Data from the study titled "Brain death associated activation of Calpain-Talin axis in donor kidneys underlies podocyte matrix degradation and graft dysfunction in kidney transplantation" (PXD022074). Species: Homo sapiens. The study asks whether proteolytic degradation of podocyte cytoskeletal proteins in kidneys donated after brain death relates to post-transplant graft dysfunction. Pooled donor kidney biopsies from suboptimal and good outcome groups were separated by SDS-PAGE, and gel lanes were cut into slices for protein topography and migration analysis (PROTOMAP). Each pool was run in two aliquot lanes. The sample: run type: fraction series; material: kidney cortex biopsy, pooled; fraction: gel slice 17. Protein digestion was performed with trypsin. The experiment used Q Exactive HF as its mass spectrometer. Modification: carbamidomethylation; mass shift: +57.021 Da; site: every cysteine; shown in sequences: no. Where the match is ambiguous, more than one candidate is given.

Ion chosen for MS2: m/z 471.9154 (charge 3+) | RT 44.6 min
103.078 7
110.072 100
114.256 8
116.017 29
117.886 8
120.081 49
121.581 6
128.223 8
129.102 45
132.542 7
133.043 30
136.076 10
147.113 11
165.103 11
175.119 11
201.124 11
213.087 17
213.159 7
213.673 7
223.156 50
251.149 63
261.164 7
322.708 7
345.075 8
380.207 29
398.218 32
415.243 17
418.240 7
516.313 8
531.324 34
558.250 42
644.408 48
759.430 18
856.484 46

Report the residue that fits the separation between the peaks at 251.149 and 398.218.
The gap comes to 147.069. The residue that fits is phenylalanine (F), residue mass 147.068.

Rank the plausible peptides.
HLFCPDLLRDK 99%

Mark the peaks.
110.072  imm H
120.081  imm F
129.102  y1-H2O
133.043  imm C(cam)
147.113  y1
213.087  int. PD
223.156  a2
251.149  b2
322.708  y5^2+
380.207  b3-H2O
398.218  b3
418.240  y3
531.324  y4
558.250  b4
644.408  y5
759.430  y6
856.484  y7

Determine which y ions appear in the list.
y1, y3, y4, y5, y6 and y7.

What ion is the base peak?
m/z 110.072 represents imm H, namely the immonium ion of histidine.